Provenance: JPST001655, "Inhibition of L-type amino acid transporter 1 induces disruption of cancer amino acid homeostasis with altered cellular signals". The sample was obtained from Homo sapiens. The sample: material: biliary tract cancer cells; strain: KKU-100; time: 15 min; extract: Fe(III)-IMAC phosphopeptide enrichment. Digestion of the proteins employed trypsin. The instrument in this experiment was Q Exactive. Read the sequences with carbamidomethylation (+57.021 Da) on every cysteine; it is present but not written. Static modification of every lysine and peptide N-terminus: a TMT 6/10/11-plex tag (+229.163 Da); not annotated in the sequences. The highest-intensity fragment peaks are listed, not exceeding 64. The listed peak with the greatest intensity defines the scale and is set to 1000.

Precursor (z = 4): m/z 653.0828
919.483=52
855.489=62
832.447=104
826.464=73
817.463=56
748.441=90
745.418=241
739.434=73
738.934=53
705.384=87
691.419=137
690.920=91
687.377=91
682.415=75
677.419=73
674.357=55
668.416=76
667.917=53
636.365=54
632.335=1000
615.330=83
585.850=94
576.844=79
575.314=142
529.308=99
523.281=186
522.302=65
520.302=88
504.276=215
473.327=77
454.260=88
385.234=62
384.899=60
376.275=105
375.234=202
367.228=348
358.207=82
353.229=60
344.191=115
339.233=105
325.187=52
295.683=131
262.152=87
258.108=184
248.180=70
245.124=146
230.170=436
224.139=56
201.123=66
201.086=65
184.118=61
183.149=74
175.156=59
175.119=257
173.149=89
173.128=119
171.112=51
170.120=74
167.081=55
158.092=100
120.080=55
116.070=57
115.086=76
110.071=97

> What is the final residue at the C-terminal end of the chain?
R, arginine.

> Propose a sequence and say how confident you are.
HSS(ph)IS(ph)PVRLPLNSSLGAELSR, 90% / HS(ph)SIS(ph)PVRLPLNSSLGAELSR, 5%

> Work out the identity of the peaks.
110.07 [immonium H], 158.09 [y1-NH3], 171.11 [int(LG)], 173.13 [int(SL-CO)], 175.12 [y1], 184.12 [b1++], 201.09 [int(AE)], 201.12 [int(SL)], 230.17 [cleaved tag], 245.12 [y2-NH3], 258.11 [int(GAE)], 262.15 [y2], 325.19 [int(PLN)], 339.23 [a1], 353.23 [int(PVR)], 358.21 [y3-NH3], 367.23 [b1], 375.23 [y3], 454.26 [b2], 504.28 [y4], 523.28 [b3-H3PO4], 575.31 [y5], 632.34 [y6], 636.37 [b4-H3PO4], 745.42 [y7], 832.45 [y8], 919.48 [y9]

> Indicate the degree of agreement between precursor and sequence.
theoretical_mz=653.0817; error=+1.6 ppm.

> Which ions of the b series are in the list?
b1 and b2.

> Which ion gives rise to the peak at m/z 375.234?
The identity of the m/z 375.234 peak is y3: the last 3 residues (LSR), charge 1+.

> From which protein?
Cyclin-dependent kinase 12 (CDK12, Q9NYV4), residues 381 to 401.